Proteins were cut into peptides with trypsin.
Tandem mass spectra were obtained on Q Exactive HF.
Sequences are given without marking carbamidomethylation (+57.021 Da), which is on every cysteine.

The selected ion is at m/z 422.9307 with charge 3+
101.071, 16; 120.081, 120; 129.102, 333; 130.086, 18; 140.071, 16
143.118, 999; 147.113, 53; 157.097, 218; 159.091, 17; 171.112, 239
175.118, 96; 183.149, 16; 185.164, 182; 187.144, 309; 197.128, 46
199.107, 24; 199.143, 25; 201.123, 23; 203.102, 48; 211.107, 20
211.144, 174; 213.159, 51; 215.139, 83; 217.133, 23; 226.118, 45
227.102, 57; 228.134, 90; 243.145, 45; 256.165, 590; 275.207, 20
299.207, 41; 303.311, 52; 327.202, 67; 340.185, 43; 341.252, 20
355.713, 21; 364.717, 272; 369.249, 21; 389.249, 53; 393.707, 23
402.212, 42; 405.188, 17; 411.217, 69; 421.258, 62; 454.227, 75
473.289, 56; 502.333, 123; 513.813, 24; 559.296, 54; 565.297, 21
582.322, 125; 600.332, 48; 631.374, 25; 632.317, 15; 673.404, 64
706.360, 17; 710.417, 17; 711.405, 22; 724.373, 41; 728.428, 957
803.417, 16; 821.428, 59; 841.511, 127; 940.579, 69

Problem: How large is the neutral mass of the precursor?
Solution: Mass (neutral) 1265.770 Da, computed as (m/z − 1.00728) × 3.

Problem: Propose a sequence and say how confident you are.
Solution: AVGVVIPELNKK (firm)

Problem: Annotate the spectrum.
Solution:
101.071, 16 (n/a); 120.081, 120 (n/a); 129.102, 333 (y1-H2O); 130.086, 18 (y1-NH3); 140.071, 16 (n/a)
143.118, 999 (a2); 147.113, 53 (y1); 157.097, 218 (internal-VG); 159.091, 17 (n/a); 171.112, 239 (b2)
175.118, 96 (n/a); 183.149, 16 (internal-IP-CO); 185.164, 182 (internal-VI-CO); 187.144, 309 (n/a); 197.128, 46 (n/a)
199.107, 24 (internal-PE-CO); 199.143, 25 (internal-VV); 201.123, 23 (n/a); 203.102, 48 (n/a); 211.107, 20 (n/a)
211.144, 174 (internal-IP); 213.159, 51 (internal-VI); 215.139, 83 (n/a); 217.133, 23 (n/a); 226.118, 45 (n/a)
227.102, 57 (internal-PE); 228.134, 90 (b3); 243.145, 45 (internal-NK); 256.165, 590 (internal-VGV); 275.207, 20 (y2)
299.207, 41 (a4); 303.311, 52 (n/a); 327.202, 67 (b4); 340.185, 43 (internal-IPE); 341.252, 20 (n/a)
355.713, 21 (y6-H2O²⁺); 364.717, 272 (y6²⁺); 369.249, 21 (internal-GVVI); 389.249, 53 (y3); 393.707, 23 (n/a)
402.212, 42 (n/a); 405.188, 17 (n/a); 411.217, 69 (n/a); 421.258, 62 (y7²⁺); 454.227, 75 (internal-PELN)
473.289, 56 (n/a); 502.333, 123 (y4); 513.813, 24 (n/a); 559.296, 54 (n/a); 565.297, 21 (n/a)
582.322, 125 (internal-PELNK); 600.332, 48 (n/a); 631.374, 25 (y5); 632.317, 15 (n/a); 673.404, 64 (n/a)
706.360, 17 (n/a); 710.417, 17 (y6-H2O); 711.405, 22 (y6-NH3); 724.373, 41 (n/a); 728.428, 957 (y6)
803.417, 16 (n/a); 821.428, 59 (n/a); 841.511, 127 (y7); 940.579, 69 (y8)

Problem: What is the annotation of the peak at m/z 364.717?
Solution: Identity of m/z 364.717: y6²⁺ - the last 6 residues (PELNKK), charge 2+.

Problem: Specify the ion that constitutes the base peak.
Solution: Assignment for m/z 143.118: a2, i.e. the first 2 residues (AV), charge 1+, minus CO.